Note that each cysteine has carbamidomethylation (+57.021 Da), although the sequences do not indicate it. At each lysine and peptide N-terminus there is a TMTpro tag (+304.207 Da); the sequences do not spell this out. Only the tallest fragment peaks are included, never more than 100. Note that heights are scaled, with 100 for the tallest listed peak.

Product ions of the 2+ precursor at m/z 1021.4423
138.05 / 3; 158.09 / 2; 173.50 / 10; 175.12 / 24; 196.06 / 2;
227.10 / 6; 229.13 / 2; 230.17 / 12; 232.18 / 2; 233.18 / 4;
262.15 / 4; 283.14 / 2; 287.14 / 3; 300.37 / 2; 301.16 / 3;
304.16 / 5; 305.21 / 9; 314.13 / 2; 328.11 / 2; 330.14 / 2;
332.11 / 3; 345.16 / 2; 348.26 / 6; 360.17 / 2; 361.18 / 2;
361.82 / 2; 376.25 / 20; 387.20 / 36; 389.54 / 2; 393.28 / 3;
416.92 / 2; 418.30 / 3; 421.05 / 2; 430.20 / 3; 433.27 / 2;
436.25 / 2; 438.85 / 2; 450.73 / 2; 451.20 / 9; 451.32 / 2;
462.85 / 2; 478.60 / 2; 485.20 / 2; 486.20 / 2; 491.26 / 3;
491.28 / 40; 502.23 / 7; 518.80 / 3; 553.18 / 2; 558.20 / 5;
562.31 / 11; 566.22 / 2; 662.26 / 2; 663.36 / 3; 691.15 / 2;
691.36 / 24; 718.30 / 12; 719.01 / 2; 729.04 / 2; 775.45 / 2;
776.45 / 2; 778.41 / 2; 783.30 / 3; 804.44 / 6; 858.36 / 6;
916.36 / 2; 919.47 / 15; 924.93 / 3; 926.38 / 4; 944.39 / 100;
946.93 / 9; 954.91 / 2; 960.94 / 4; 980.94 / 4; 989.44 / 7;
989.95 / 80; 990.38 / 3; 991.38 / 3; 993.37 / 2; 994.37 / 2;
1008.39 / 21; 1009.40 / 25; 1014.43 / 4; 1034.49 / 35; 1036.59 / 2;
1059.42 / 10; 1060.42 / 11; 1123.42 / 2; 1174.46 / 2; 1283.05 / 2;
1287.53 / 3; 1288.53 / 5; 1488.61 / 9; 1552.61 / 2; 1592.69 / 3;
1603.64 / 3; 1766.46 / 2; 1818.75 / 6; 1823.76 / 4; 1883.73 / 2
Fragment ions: y_1 175.12; y_2 304.16; y_3 451.20; y_4 566.22; y_8 1008.39; y_9 1123.42; b_1 376.25; b_2 491.28; b_3 562.31; b_4 691.36; b_5 804.44; b_6 919.47; b_7 1034.49; y_1-17 158.09; y_2-17 287.14; y_3-64 387.20; y_4-64 502.23; y_6-64 718.30; y_8-64 944.39; y_8-18 990.38; y_9-64 1059.42; y_11-64 1287.53; a_1 348.26; a_4 663.36; a_5 776.45; parent-64^2 989.44; internal-PES 314.13; internal-DDP 328.11; internal-SED 332.11; internal-PESED 558.20; whole tag 305.21; y_8-18 M+1 991.38; y_8 M+1 1009.40; y_9-64 M+1 1060.42; y_11-64 M+1 1288.53
Likeliest peptide: ADAELDDPESEDM(ox)ER
Match probability: 0.99
Close rivals: n/a
Modifications: oxidation on M13; Calculated monoisotopic mass: 2040.8754 Da; Error: -2.6 ppm; Cleavages seen: 11 of 14; Neutral mass: 2040.870 Da; Order not fixed by the main ion series: P8-E11

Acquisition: The sample comes from Rattus norvegicus. Protease: trypsin. Tandem mass spectra were obtained on Orbitrap Fusion by means of HCD fragmentation.